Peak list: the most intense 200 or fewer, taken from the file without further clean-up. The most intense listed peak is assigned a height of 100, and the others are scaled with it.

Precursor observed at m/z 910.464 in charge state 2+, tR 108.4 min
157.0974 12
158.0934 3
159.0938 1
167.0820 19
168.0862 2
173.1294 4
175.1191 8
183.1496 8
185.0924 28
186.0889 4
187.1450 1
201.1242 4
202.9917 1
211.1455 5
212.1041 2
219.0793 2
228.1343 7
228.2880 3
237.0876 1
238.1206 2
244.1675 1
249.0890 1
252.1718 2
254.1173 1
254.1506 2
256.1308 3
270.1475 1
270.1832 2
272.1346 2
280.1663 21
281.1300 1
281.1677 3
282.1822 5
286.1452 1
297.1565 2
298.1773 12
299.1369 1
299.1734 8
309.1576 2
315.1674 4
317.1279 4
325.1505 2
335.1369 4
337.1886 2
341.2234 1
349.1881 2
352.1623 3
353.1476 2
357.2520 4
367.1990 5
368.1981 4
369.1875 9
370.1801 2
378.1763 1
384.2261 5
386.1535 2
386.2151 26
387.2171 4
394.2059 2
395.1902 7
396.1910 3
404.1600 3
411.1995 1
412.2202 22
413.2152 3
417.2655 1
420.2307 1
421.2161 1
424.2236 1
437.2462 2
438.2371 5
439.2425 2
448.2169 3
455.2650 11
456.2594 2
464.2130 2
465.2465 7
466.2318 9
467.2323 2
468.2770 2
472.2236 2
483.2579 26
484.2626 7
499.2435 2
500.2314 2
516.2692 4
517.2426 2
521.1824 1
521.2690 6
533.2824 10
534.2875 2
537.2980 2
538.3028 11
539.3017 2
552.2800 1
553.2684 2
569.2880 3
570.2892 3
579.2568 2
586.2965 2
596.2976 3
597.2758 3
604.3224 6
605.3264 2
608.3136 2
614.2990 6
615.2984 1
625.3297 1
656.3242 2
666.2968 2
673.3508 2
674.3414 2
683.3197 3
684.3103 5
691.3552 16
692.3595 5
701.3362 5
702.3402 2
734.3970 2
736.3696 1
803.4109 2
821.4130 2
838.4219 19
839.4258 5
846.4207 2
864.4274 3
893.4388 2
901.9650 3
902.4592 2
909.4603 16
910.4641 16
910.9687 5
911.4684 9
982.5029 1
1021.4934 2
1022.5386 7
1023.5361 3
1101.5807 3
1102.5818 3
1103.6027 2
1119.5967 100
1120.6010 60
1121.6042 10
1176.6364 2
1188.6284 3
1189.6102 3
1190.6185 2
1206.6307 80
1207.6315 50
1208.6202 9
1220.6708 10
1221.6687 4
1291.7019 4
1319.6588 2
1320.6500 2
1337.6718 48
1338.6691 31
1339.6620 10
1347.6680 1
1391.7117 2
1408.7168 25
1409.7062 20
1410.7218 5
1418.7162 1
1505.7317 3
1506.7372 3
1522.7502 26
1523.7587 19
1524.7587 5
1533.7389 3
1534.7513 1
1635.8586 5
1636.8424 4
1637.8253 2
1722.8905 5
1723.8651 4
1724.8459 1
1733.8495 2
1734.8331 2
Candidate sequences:
- PSLNAMSPLAFSAFPNR, secure
Chemical formula: C82H126N22O23S
Calculated monoisotopic mass: 1818.9087 Da
Bond coverage: 13 of 16
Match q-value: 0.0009
Precursor neutral mass: 1818.913 Da
Order not fixed by the main ion series: P1-S2, L9-A10, P15-N16
Annotation: 157.0974 [a2]; 158.0934 [y1-NH3]; 167.0820 [b2-H2O]; 168.0862 [b2-H2O iso1]; 173.1294 [int SL-CO]; 175.1191 [y1]; 183.1496 [int PL-CO]; 185.0924 [b2]; 186.0889 [int NA]; 201.1242 [int SL]; 211.1455 [int PL]; 212.1041 [int PN]; 219.0793 [int MS]; 228.1343 [int LN]; 270.1832 [a3]; 272.1346 [y2-NH3]; 280.1663 [b3-H2O]; 281.1677 [b3-H2O iso1]; 282.1822 [int PLA]; 297.1565 [int SLN-H2O]; 298.1773 [b3]; 299.1734 [int LNA]; 315.1674 [int SLN]; 317.1279 [int NAM]; 369.1875 [y3-NH3]; 384.2261 [a4]; 386.2151 [y3]; 387.2171 [y3 iso1]; 394.2059 [b4-H2O]; 395.1902 [b4-NH3]; 396.1910 [b4-NH3 iso1]; 404.1600 [int NAMS]; 412.2202 [b4]; 455.2650 [a5]; 465.2465 [b5-H2O]; 466.2318 [b5-NH3]; 467.2323 [b5-NH3 iso1]; 483.2579 [b5]; 484.2626 [b5 iso1]; 533.2824 [y4]; 534.2875 [y4 iso1]; 597.2758 [b6-NH3]; 604.3224 [y5]; 605.3264 [y5 iso1]; 614.2990 [b6]; 615.2984 [b6 iso1]; 673.3508 [y6-H2O]; 683.3197 [b7-H2O]; 684.3103 [b7-NH3]; 691.3552 [y6]; 692.3595 [y6 iso1]; 701.3362 [b7]; 702.3402 [b7 iso1]; 838.4219 [y7]; 839.4258 [y7 iso1]; 910.4641 [p++]; 910.9687 [p++ iso1]; 911.4684 [p++ iso2]; 982.5029 [b10]; 1022.5386 [y9]; 1023.5361 [y9 iso1]; 1101.5807 [y10-H2O]; 1102.5818 [y10-NH3]; 1119.5967 [y10]; 1120.6010 [y10 iso1]; 1121.6042 [y10 iso2]; 1188.6284 [y11-H2O]; 1189.6102 [y11-NH3]; 1190.6185 [y11-NH3 iso1]; 1206.6307 [y11]; 1207.6315 [y11 iso1]; 1319.6588 [y12-H2O]; 1337.6718 [y12]; 1338.6691 [y12 iso1]; 1339.6620 [y12 iso2]; 1408.7168 [y13]; 1505.7317 [y14-NH3]; 1506.7372 [y14-NH3 iso1]; 1522.7502 [y14]; 1523.7587 [y14 iso1]; 1524.7587 [y14 iso2]

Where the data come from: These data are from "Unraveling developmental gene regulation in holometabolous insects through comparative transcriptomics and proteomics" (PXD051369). Sample: Bombyx mori. Experimental condition: material: whole animal; time: pupa, day 3 post-pupation; stage: pupa. Proteolysis was carried out with trypsin. MS2 spectra: HCD, acquired on Orbitrap Exploris 480.